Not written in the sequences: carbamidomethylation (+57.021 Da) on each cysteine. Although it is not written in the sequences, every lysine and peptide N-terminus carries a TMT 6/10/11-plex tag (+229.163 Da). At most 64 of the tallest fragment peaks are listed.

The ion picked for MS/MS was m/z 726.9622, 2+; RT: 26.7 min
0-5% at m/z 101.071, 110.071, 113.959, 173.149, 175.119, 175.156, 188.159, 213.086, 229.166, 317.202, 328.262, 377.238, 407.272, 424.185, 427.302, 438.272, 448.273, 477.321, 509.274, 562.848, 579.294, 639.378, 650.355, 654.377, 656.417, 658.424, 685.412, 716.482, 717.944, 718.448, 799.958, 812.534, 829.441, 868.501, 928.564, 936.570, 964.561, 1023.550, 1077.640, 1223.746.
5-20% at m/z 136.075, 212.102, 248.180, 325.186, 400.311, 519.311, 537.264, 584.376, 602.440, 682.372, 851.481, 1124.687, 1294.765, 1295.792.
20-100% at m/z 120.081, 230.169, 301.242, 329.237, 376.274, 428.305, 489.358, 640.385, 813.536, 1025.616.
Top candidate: VVPDPNIIK [99%]
Precursor mass error: -1.3 ppm; Share of listed intensity explained: 75%; Cleavages seen: 8 of 8; Order not fixed by the main ion series: none
Annotated peaks: 376.274 y1, 489.358 y2, 602.440 y3, 716.482 y4, 813.536 y5, 407.272 y5²⁺, 928.564 y6, 1025.616 y7, 1124.687 y8, 562.848 y8²⁺, 329.237 b1, 428.305 b2, 640.385 b4, 851.481 b6, 964.561 b7, 1077.640 b8, 301.242 a1, 400.311 a2, 936.570 a7, 718.448 prec-NH3²⁺, 212.102 internal-PN, 213.086 internal-PD, 325.186 internal-PNI, 438.272 internal-PNII, 537.264 internal-PDPNI, 230.169 cleaved tag

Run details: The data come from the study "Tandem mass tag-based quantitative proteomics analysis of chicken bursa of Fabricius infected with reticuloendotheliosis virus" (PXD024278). Taxonomy: Gallus gallus. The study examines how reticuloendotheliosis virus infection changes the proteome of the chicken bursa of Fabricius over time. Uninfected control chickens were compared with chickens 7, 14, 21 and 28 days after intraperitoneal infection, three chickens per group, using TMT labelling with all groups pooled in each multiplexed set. The sample: strain: specific-pathogen-free chicken; material: bursa of Fabricius; fraction: 5. Enzymatic digestion was performed using trypsin. Fragmentation: HCD; instrument: Q Exactive Plus.